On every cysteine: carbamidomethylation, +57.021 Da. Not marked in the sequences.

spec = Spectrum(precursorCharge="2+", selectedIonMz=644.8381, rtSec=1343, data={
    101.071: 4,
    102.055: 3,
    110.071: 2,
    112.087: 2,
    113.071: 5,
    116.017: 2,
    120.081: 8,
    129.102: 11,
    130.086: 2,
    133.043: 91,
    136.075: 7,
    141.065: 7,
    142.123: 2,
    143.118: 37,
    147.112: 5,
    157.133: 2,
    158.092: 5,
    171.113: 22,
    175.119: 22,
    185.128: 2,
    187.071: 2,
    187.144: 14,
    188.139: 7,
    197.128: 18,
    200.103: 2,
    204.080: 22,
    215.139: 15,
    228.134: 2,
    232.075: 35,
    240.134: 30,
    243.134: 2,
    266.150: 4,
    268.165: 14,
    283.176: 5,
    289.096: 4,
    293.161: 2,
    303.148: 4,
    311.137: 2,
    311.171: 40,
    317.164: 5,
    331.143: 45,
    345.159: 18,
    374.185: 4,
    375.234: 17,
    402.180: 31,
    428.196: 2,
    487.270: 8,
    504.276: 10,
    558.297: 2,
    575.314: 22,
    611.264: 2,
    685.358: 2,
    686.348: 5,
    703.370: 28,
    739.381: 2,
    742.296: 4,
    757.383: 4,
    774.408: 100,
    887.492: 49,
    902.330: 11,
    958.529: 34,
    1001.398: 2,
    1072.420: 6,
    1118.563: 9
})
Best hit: GLCAIAQAESLR - 99%
Modified residues: only the fixed ones
Elemental formula: C53H93N17O18S
Calculated monoisotopic mass: 1287.6605 Da
Precursor mass error: +0.9 ppm
Cleavages seen: 9 of 11
Protein's organism: Homo sapiens
Order taken from the database: G1-L2, S10-L11
Annotated peaks:
101.07,imm(Q)
102.06,imm(E)
112.09,imm(R-17)
133.04,imm(C(cam))
143.12,a2
157.13,int(AI-28)
158.09,y1-17
171.11,b2
175.12,y1
185.13,int(AI)
200.10,int(AQ)
204.08,int(CA-28)
232.08,int(CA)
303.15,a3
331.14,b3
345.16,int(LCA)
374.19,a4
375.23,y3
402.18,b4
504.28,y4
575.31,y5
685.36,y6-18
686.35,y6-17
703.37,y6
757.38,y7-17
774.41,y7
887.49,y8
958.53,y9
1118.56,y10

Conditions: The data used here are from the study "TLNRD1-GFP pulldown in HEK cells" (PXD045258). Taxonomy: Homo sapiens. Recorded for this sample: strain: HEK293T; material: cell lysate; genotype: transient expression of GFP; treatment: GFP bait (control); medium: DMEM with 10% fetal bovine serum; extract: GFP-Trap pulldown. Protease: trypsin. These are HCD spectra acquired on Orbitrap Fusion Lumos.